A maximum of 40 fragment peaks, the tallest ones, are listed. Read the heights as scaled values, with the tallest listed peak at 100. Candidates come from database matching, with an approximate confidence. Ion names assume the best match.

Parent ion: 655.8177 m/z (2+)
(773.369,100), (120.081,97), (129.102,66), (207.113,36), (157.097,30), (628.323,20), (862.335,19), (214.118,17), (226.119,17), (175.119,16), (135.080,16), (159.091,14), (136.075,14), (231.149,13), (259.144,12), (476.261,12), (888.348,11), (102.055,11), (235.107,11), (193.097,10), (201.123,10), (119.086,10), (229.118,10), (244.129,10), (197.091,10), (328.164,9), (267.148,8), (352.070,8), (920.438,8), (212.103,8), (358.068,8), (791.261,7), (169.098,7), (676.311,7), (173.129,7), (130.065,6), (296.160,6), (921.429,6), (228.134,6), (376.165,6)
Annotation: {"175.119": "y1+ +R", "676.311": "y5+", "773.369": "y6+ +P", "920.438": "y7+ +F", "157.097": "b2+ +GV", "244.129": "b3+ +S", "226.119": "b3-H2O+", "129.102": "a2+", "207.113": "int(SF-CO)", "212.103": "int(PN)", "235.107": "int(SF)", "120.081": "imm(F)", "159.091": "imm(W)"}
Top candidate: GVSFFPNNWSR
Confidence: 99%
Molecular formula: C61H83N17O16
Theoretical neutral mass: 1309.6204 Da
Intensity explained: 60%
Bond coverage: 6 of 10
Order not fixed by the main ion series: G1-V2, N7-S10

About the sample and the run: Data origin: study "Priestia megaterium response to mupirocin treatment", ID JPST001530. The sample material stems from Priestia megaterium NBRC 15308 = ATCC 14581. Proteomic analysis of Priestia megaterium cells on a Q Exactive mass spectrometer. Sample conditions: strain: NBRC 15308 (ATCC 14581). Enzyme: trypsin. The instrument was Q Exactive.